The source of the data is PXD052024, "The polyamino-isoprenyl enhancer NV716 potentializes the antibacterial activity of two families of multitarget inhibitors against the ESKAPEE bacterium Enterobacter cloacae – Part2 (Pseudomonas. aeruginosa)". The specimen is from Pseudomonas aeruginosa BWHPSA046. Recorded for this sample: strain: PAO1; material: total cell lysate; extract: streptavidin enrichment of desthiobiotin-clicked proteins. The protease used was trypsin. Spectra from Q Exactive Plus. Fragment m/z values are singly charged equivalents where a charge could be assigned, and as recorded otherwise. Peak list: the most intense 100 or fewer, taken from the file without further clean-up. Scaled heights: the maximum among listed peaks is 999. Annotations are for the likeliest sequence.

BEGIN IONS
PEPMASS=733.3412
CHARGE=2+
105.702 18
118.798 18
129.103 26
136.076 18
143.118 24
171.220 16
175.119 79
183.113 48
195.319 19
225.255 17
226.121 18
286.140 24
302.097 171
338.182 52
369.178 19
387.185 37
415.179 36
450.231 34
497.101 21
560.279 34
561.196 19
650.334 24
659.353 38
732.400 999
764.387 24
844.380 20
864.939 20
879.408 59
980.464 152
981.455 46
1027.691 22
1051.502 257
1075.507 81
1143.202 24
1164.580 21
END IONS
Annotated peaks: 175.119 -> y1 | 302.097 -> b3 | 387.185 -> a4 | 415.179 -> b4 | 450.231 -> y4 | 650.334 -> y6 | 764.387 -> y7 | 879.408 -> y8 | 980.464 -> y9 | 1051.502 -> y10 | 1164.580 -> y11
Ranking:
* ADDIATDNTVSSTR: very high
PTMs: none | Calculated mass: 1464.6692 Da | Cleavages seen: 8 of 13 | Protein: Flagellar L-ring protein (flgH, Q9I4P6) | Residues: 184-197 | Neutral mass: 1464.668 Da